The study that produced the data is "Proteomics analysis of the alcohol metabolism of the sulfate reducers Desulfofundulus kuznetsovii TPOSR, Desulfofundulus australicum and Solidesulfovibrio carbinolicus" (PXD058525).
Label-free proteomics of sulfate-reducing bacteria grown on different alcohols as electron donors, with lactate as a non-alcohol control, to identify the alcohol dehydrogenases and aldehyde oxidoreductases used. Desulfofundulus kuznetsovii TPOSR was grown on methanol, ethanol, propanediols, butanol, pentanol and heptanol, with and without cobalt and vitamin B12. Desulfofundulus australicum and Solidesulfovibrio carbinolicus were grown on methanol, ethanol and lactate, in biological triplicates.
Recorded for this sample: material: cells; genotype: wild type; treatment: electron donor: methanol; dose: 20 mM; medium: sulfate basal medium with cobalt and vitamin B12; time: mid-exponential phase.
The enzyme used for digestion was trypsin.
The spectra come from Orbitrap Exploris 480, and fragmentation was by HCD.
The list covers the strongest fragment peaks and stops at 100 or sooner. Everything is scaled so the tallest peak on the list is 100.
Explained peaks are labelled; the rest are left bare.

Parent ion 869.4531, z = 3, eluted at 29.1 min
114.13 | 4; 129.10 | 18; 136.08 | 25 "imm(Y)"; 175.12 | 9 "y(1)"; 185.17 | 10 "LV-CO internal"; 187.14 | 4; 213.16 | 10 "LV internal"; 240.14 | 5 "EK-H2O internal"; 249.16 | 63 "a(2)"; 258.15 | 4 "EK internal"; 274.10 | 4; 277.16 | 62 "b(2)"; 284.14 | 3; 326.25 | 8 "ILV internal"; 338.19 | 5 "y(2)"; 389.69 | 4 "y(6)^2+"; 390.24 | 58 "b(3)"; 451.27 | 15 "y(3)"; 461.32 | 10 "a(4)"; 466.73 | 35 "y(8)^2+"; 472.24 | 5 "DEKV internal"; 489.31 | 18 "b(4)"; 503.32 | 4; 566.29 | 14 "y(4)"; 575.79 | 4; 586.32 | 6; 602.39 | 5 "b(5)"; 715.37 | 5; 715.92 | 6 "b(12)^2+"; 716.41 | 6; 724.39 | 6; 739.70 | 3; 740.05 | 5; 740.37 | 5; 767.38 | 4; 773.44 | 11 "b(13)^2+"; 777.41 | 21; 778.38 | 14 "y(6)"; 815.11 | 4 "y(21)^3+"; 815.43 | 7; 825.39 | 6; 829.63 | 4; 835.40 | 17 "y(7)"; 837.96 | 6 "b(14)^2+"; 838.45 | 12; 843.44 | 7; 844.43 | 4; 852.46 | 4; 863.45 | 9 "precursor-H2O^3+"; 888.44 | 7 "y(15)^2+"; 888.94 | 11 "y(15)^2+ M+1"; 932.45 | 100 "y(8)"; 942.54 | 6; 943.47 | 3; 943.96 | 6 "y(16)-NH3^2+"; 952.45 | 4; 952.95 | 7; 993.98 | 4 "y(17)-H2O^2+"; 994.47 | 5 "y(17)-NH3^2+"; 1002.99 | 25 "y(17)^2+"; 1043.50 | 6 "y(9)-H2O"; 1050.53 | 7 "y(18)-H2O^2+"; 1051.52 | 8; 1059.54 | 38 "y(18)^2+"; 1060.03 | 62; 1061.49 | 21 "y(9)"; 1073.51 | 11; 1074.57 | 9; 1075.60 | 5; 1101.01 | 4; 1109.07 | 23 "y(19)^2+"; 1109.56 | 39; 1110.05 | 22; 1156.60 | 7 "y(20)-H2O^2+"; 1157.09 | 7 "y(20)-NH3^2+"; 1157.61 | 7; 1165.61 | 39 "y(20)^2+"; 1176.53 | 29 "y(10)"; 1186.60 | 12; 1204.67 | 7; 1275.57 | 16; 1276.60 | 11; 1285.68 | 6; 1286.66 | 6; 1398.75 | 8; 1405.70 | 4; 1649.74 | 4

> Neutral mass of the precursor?
The m/z less the proton mass (1.00728), all multiplied by 3, is 2605.337 Da.

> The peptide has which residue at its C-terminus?
Arginine [R].

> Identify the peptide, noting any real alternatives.
YILVLTQKDEKVDEPGPDDLYR
Match probability: 99%